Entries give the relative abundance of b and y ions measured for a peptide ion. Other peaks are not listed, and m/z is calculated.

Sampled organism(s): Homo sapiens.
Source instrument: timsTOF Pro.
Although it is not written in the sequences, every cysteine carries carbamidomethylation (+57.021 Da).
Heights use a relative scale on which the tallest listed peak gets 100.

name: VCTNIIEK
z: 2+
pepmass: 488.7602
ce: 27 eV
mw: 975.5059
ions:
  - [260.106, 67, "b(2)"]
  - [276.155, 54, "y(2)"]
  - [389.239, 47, "y(3)"]
  - [475.197, 49, "b(4)"]
  - [502.324, 24, "y(4)"]
  - [588.281, 60, "b(5)"]
  - [616.366, 48, "y(5)"]
  - [717.414, 100, "y(6)"]
  - [877.445, 83, "y(7)"]

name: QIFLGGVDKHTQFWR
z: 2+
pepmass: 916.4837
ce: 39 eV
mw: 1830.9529
ions:
  - [874.432, 65, "y(6)"]
  - [1273.644, 90, "y(10)"]
  - [1324.701, 100, "b(12)"]
  - [1330.665, 63, "y(11)"]
  - [1443.749, 37, "y(12)"]

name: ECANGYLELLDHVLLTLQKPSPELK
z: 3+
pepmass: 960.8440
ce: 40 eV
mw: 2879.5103
ions:
  - [260.197, 53, "y(2)"]
  - [290.081, 54, "b(2)"]
  - [361.118, 20, "b(3)"]
  - [389.239, 34, "y(3)"]
  - [486.292, 9, "y(4)"]
  - [532.182, 42, "b(5)"]
  - [573.324, 48, "y(5)"]
  - [670.377, 39, "y(6)"]
  - [695.245, 18, "b(6)"]
  - [798.472, 20, "y(7)"]
  - [801.983, 76, "y(14)^2+"]
  - [859.496, 18, "y(15)^2+"]
  - [916.038, 90, "y(16)^2+"]
  - [926.531, 47, "y(8)"]
  - [972.580, 10, "y(17)^2+"]
  - [1037.101, 100, "y(18)^2+"]
  - [1039.615, 34, "y(9)"]
  - [1093.643, 74, "y(19)^2+"]
  - [1140.662, 19, "y(10)"]
  - [1175.175, 8, "y(20)^2+"]
  - [1203.686, 50, "y(21)^2+"]
  - [1253.746, 8, "y(11)"]
  - [1260.707, 49, "y(22)^2+"]
  - [1296.226, 18, "y(23)^2+"]
  - [1311.168, 35, "b(23)^2+"]
  - [1366.830, 28, "y(12)"]
  - [1465.899, 50, "y(13)"]

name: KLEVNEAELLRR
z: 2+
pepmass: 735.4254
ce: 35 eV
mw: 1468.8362
ions:
  - [557.388, 100, "y(4)"]
  - [686.431, 71, "y(5)"]
  - [713.383, 16, "b(6)"]
  - [1099.622, 33, "y(9)"]
  - [1295.732, 45, "b(11)"]

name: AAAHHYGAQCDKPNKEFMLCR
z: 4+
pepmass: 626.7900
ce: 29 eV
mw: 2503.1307
ions:
  - [290.141, 78, "y(4)^2+"]
  - [351.178, 52, "b(4)"]
  - [354.664, 64, "b(7)^2+"]
  - [363.675, 75, "y(5)^2+"]
  - [448.234, 52, "y(3)"]
  - [454.212, 23, "b(9)^2+"]
  - [488.236, 61, "b(5)"]
  - [579.274, 12, "y(4)"]
  - [597.792, 100, "y(9)^2+"]
  - [651.300, 37, "b(6)"]
  - [655.788, 69, "b(12)^2+"]
  - [661.839, 69, "y(10)^2+"]
  - [704.315, 57, "b(13)^2+"]
  - [708.321, 49, "b(7)"]
  - [719.352, 40, "y(11)^2+"]
  - [726.343, 49, "y(5)"]
  - [779.358, 46, "b(8)"]
  - [799.368, 58, "y(12)^2+"]
  - [825.384, 63, "b(15)^2+"]
  - [855.385, 53, "y(6)"]
  - [889.905, 25, "b(16)^2+"]
  - [907.417, 23, "b(9)"]
  - [983.480, 53, "y(7)"]
  - [1067.448, 54, "b(10)"]
  - [1077.488, 81, "y(17)^2+"]
  - [1194.576, 11, "y(9)"]

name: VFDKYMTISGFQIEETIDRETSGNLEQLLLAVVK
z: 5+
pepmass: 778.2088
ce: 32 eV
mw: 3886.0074
ions:
  - [416.287, 79, "y(4)"]
  - [529.371, 100, "y(5)"]
  - [642.455, 95, "y(6)"]
  - [645.315, 67, "b(11)^2+"]
  - [755.539, 43, "y(7)"]
  - [883.598, 71, "y(8)"]
  - [1179.132, 14, "y(21)^2+"]
  - [1381.653, 75, "b(24)^2+"]

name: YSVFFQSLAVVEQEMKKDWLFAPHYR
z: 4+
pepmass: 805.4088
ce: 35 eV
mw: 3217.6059
ions:
  - [350.171, 80, "b(3)"]
  - [475.241, 100, "y(3)"]
  - [497.239, 76, "b(4)"]
  - [572.294, 42, "y(4)"]
  - [643.331, 76, "y(5)"]
  - [772.366, 86, "b(6)"]
  - [790.399, 27, "y(6)"]
  - [989.486, 77, "y(15)^2+"]
  - [1039.020, 68, "y(16)^2+"]
  - [1088.554, 33, "y(17)^2+"]
  - [1089.563, 29, "y(8)"]
  - [1180.615, 91, "y(19)^2+"]
  - [1204.590, 15, "y(9)"]
  - [1224.131, 32, "y(20)^2+"]
  - [1288.648, 73, "b(21)^2+"]
  - [1441.223, 33, "b(24)^2+"]
  - [1498.758, 36, "b(13)"]